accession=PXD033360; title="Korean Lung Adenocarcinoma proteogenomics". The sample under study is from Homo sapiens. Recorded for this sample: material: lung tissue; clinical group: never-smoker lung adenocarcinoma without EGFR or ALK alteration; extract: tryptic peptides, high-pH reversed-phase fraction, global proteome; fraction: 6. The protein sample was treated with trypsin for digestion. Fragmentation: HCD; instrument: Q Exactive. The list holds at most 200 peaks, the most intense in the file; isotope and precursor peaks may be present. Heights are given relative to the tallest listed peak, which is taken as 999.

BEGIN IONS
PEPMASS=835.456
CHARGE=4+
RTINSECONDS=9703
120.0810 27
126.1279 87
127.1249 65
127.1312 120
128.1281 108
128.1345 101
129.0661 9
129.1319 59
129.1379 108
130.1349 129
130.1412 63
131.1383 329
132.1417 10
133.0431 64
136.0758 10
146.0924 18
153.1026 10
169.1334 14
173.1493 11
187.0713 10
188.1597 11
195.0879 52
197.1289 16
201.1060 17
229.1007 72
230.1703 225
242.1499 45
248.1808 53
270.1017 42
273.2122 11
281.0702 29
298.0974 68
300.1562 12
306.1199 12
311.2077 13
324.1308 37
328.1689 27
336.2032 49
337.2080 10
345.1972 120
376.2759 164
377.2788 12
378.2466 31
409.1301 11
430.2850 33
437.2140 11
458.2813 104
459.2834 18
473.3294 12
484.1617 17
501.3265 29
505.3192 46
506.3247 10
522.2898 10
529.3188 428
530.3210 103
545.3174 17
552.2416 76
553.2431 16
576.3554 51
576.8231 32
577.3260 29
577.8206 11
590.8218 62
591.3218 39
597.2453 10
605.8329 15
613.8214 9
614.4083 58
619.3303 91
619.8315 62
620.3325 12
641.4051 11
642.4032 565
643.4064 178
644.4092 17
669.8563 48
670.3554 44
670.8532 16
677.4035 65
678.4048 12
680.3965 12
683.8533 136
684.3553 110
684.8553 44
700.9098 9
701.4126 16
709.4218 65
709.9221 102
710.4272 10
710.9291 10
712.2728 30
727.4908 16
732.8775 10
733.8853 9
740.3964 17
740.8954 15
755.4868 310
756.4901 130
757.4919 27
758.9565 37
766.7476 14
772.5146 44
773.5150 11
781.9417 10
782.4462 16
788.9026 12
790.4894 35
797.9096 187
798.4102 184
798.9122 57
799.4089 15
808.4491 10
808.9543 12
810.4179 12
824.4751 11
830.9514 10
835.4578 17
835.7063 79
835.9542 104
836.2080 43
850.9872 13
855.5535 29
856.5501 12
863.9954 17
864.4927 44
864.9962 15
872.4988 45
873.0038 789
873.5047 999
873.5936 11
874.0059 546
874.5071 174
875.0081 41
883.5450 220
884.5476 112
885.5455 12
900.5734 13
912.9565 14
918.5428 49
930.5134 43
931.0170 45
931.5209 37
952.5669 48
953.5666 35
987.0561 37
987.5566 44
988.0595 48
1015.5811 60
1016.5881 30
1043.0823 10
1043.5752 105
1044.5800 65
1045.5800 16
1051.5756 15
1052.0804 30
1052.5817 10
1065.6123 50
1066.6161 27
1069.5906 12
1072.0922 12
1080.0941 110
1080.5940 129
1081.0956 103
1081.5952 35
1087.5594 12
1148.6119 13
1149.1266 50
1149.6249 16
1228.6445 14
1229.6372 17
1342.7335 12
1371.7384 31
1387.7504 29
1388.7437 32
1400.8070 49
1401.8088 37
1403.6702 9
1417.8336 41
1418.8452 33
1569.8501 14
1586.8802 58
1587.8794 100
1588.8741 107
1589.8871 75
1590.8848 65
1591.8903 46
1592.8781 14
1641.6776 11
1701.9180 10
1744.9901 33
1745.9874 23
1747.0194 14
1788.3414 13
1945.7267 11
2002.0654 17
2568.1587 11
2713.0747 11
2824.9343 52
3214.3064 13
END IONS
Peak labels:
  120.08 imm F
  126.13 tag reporter
  127.12 tag reporter
  127.13 tag reporter
  128.13 tag reporter
  128.13 tag reporter
  129.07 GA internal
  129.13 tag reporter
  129.14 tag reporter
  130.13 tag reporter
  130.14 tag reporter
  131.14 tag reporter
  132.14 tag reporter isotope
  133.04 imm C(cam)
  169.13 VP-CO internal
  187.07 GE internal
  195.09 HG internal
  197.13 VP internal
  201.11 PM-CO internal
  229.10 PM internal
  230.17 intact tag
  242.15 LQ internal
  270.10 C[+57.0215]H-CO internal
  298.10 C[+57.0215]H internal
  300.16 GEL internal
  306.12 HGE-H2O internal
  324.13 HGE internal
  328.17 PMV internal
  345.20 b1
  376.28 y1
  377.28 y1 isotope
  430.29 a2
  437.21 HGEL internal
  458.28 b2
  459.28 b2 isotope
  484.16 C[+57.0215]HGE internal
  501.33 a3
  505.32 y2
  506.32 y2 isotope
  529.32 b3
  530.32 b3 isotope
  576.36 y3
  590.82 b8 2+
  591.32 b8 2+ isotope
  614.41 a4
  619.33 b9 2+
  619.83 b9 2+ isotope
  620.33 b9 2+ 2nd isotope
  642.40 b4
  643.41 b4 isotope
  644.41 b4 2nd isotope
  677.40 y4
  678.40 y4 isotope
  680.40 PMVPVR internal
  683.85 b10 2+
  684.36 b10 2+ isotope
  684.86 b10 2+ 2nd isotope
  700.91 y11-NH3 2+
  701.41 y11-NH3 2+ isotope
  709.42 y11 2+
  709.92 y11 2+ isotope
  710.43 y11 2+ 2nd isotope
  710.93 y11 2+ 3rd isotope
  727.49 a5
  740.40 b11 2+
  740.90 b11 2+ isotope
  755.49 b5
  756.49 b5 isotope
  757.49 b5 2nd isotope
  758.96 y12 2+
  788.90 b12-H2O 2+
  790.49 y5
  797.91 b12 2+
  798.41 b12 2+ isotope
  798.91 b12 2+ 2nd isotope
  799.41 b12 2+ 3rd isotope
  824.48 y13 2+
  830.95 prec-H2O 4+
  835.46 prec 4+
  855.55 a6
  856.55 a6 isotope
  864.00 y14-H2O 2+
  864.49 y14-NH3 2+
  865.00 y14-NH3 2+ isotope
  873.00 y14 2+
  873.50 y14 2+ isotope
  874.01 y14 2+ 2nd isotope
  874.51 y14 2+ 3rd isotope
  883.55 b6
  884.55 b6 isotope
  885.55 b6 2nd isotope
  918.54 y7
  930.51 y15 2+
  931.02 y15 2+ isotope
  931.52 y15 2+ 2nd isotope
  987.06 y16 2+
  987.56 y16 2+ isotope
  988.06 y16 2+ 2nd isotope
  1015.58 a7
  1016.59 a7 isotope
  1043.58 b7
  1044.58 b7 isotope
  1045.58 b7 2nd isotope
  1051.58 y17 2+
  1052.08 y17 2+ isotope
  1052.58 y17 2+ 2nd isotope
  1065.61 y8
  1066.62 y8 isotope
  1080.09 y18 2+
  1080.59 y18 2+ isotope
  1081.10 y18 2+ 2nd isotope
  1081.60 y18 2+ 3rd isotope
  1148.61 y19 2+
  1228.64 y20 2+
  1400.81 y11-NH3
  1401.81 y11-NH3 isotope
  1417.83 y11
  1418.85 y11 isotope
  1744.99 y14
  1745.99 y14 isotope
Leading candidate: [+229.1629]-DLAILQC[+57.0215]HGELDPMVPVRFGALTAEK[+229.1629] (99%)
Formula: C143[13C]8H246N36[15N]2O42S2; Monoisotopic mass: 3337.7932 Da; Species: Homo sapiens; Observed mass: 3337.795 Da; Order taken from the database: P16-R18, G20-A21